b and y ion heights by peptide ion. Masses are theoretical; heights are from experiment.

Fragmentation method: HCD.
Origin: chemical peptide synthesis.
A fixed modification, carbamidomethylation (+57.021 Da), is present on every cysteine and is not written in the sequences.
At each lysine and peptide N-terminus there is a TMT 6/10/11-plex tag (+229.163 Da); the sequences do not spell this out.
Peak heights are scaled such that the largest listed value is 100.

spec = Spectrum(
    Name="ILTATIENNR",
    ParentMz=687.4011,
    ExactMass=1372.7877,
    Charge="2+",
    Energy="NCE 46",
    peaks={175.119: (86, "y(1)"), 289.162: (17, "y(2)"), 343.254: (100, "b(1)"), 403.205: (39, "y(3)"), 456.338: (51, "b(2)"), 532.247: (8, "y(4)"), 557.386: (49, "b(3)"), 628.423: (48, "b(4)"), 645.331: (7, "y(5)"), 729.471: (35, "b(5)"), 746.379: (5, "y(6)"), 817.416: (8, "y(7)"), 842.555: (4, "b(6)"), 918.464: (10, "y(8)"), 971.597: (2, "b(7)"), 1031.548: (11, "y(9)")}
)

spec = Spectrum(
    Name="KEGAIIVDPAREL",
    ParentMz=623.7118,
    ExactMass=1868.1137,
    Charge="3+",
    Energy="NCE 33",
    peaks={294.218: (2, "b(1)²⁺"), 358.739: (7, "b(2)²⁺"), 387.250: (3, "b(3)²⁺"), 400.219: (2, "y(7)²⁺"), 422.768: (14, "b(4)²⁺"), 479.310: (26, "b(5)²⁺"), 535.852: (21, "b(6)²⁺"), 585.336: (77, "y(5)"), 642.900: (100, "b(8)²⁺"), 700.362: (2, "y(6)"), 726.945: (1, "b(10)²⁺"), 799.431: (3, "y(7)"), 912.515: (2, "y(8)")}
)

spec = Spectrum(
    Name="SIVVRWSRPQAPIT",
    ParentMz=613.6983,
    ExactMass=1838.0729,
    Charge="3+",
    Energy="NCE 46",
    peaks={120.066: (22, "y(1)"), 233.150: (9, "y(2)"), 317.202: (42, "b(1)"), 330.202: (14, "y(3)"), 392.766: (25, "b(5)²⁺"), 401.239: (3, "y(4)"), 430.286: (98, "b(2)"), 485.805: (7, "b(6)²⁺"), 529.355: (100, "b(3)"), 607.372: (3, "b(8)²⁺"), 628.423: (23, "b(4)"), 655.898: (63, "b(9)²⁺"), 719.928: (9, "b(10)²⁺"), 782.452: (5, "y(7)"), 869.484: (9, "y(8)"), 1055.563: (12, "y(9)"), 1057.636: (4, "b(7)"), 1310.733: (5, "y(11)")}
)

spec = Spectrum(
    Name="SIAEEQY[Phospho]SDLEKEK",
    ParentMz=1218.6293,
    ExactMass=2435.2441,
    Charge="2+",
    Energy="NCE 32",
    peaks={317.202: (59, "b(1)"), 376.276: (79, "y(1)"), 430.286: (80, "b(2)"), 501.323: (58, "b(3)"), 505.318: (26, "y(2)"), 630.366: (80, "b(4)"), 759.409: (63, "b(5)"), 862.576: (60, "y(3)"), 887.467: (36, "b(6)"), 966.474: (16, "b(12)²⁺"), 968.471: (10, "y(11)²⁺"), 991.619: (17, "y(4)"), 1003.990: (14, "y(12)²⁺"), 1030.995: (31, "b(13)²⁺"), 1060.532: (18, "y(13)²⁺"), 1104.703: (100, "y(5)"), 1130.497: (27, "b(7)"), 1306.762: (30, "y(7)"), 1332.556: (69, "b(9)"), 1445.640: (10, "b(10)"), 1549.792: (14, "y(8)"), 1574.682: (19, "b(11)")}
)

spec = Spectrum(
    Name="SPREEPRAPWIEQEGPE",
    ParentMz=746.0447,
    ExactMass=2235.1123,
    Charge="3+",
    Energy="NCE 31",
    peaks={148.060: (2, "y(1)"), 245.113: (100, "y(2)"), 285.682: (4, "b(3)²⁺"), 302.135: (46, "y(3)"), 317.202: (4, "b(1)"), 350.203: (6, "b(4)²⁺"), 414.724: (63, "b(5)²⁺"), 431.177: (5, "y(4)"), 541.301: (10, "b(7)²⁺"), 570.356: (2, "b(3)"), 576.820: (4, "b(8)²⁺"), 625.346: (4, "b(9)²⁺"), 699.399: (4, "b(4)"), 718.386: (15, "b(10)²⁺"), 774.928: (11, "b(11)²⁺"), 828.441: (12, "b(5)"), 839.449: (41, "b(12)²⁺"), 903.478: (29, "b(13)²⁺"), 968.000: (49, "b(14)²⁺"), 996.510: (69, "b(15)²⁺"), 1408.686: (11, "y(12)")}
)

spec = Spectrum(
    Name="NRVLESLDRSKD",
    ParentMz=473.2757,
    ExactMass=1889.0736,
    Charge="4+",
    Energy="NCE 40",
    peaks={134.045: (13, "y(1)"), 250.661: (34, "b(2)²⁺"), 300.195: (5, "b(3)²⁺"), 344.213: (14, "b(1)"), 356.737: (6, "b(4)²⁺"), 367.722: (64, "y(4)²⁺"), 421.258: (37, "b(5)²⁺"), 425.235: (6, "y(5)²⁺"), 438.256: (12, "b(9)³⁺"), 464.774: (47, "b(6)²⁺"), 467.267: (11, "b(10)³⁺"), 481.777: (10, "y(6)²⁺"), 491.303: (25, "y(2)"), 516.297: (9, "y(11)³⁺"), 521.316: (17, "b(7)²⁺"), 525.293: (52, "y(7)²⁺"), 578.335: (100, "y(3)"), 578.830: (74, "b(8)²⁺"), 589.814: (56, "y(8)²⁺"), 646.356: (46, "y(9)²⁺"), 695.891: (18, "y(10)²⁺"), 700.396: (9, "b(10)²⁺")}
)